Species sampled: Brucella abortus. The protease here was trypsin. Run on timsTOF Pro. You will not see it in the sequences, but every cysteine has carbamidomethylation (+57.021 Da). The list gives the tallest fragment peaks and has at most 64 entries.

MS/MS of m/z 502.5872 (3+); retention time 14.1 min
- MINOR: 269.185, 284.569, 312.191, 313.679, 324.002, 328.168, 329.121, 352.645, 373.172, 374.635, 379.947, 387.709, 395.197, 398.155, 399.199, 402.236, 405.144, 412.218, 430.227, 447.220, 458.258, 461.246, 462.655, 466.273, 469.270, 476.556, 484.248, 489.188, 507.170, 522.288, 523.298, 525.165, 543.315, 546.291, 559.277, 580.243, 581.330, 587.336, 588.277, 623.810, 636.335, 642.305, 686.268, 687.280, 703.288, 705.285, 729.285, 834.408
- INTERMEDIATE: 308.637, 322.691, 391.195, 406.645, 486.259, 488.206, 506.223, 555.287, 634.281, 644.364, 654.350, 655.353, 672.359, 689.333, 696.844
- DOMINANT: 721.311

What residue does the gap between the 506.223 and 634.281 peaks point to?
The two peaks differ by 128.058; this matches glutamine (Q), residue mass 128.059.

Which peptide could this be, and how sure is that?
LEKDSVISQDESR
Match confidence: 99%

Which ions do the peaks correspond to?
721.311: y(6), 672.359: b(6), 634.281: y(5), 506.223: y(4), 486.259: b(4), 391.195: y(3), 308.637: y(5)-H2O++, 654.350: b(6)-H2O, 696.844: y(12)++, 644.364: a(6), 328.168: b(6)-NH3++, 373.172: int. EKD, 352.645: y(6)-NH3++

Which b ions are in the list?
b4 and b6.

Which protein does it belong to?
Ribosome-recycling factor (frr, Q57CY0), residues 143 to 155.

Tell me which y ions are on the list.
y3, y4, y5, y6 and y12.

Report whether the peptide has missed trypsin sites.
1 found, after K3.